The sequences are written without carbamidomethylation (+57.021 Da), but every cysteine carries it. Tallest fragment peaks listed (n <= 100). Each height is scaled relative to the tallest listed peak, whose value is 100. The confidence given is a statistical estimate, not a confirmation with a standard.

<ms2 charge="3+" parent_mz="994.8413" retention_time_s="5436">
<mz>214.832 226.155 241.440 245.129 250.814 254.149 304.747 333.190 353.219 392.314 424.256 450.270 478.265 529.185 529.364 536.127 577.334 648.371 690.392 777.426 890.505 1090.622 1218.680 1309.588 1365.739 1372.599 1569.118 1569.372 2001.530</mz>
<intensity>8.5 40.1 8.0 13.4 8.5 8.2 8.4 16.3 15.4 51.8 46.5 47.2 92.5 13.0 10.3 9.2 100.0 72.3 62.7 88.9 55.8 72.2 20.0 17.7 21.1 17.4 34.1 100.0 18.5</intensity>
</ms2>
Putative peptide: LTMQQAMSQAQQSAIFQSLLSPFIGTR
Match probability: 90%
PTMs: none
Chemical formula: C130H212N36O40S2
Monoisotopic mass: 2981.5103 Da
Bond coverage: 7 of 26
Neutral mass: 2981.502 Da
Order taken from the database: L1-I15, S18-L19, P22-I24, G25-R27
Ions assigned: 333.190 is y3; 690.392 is y6; 777.426 is y7; 890.505 is y8; 1090.622 is y10; 1218.680 is y11; 1365.739 is y12

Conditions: In terms of species, the sample is from Schistosoma mansoni. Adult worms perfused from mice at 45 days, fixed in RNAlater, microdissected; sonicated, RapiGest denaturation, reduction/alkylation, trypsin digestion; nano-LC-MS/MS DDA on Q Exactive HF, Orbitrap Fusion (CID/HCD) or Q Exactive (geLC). Recorded for this sample: material: esophageal fragment; time: adult, 45 days after mouse infection. Proteolytic enzyme: trypsin.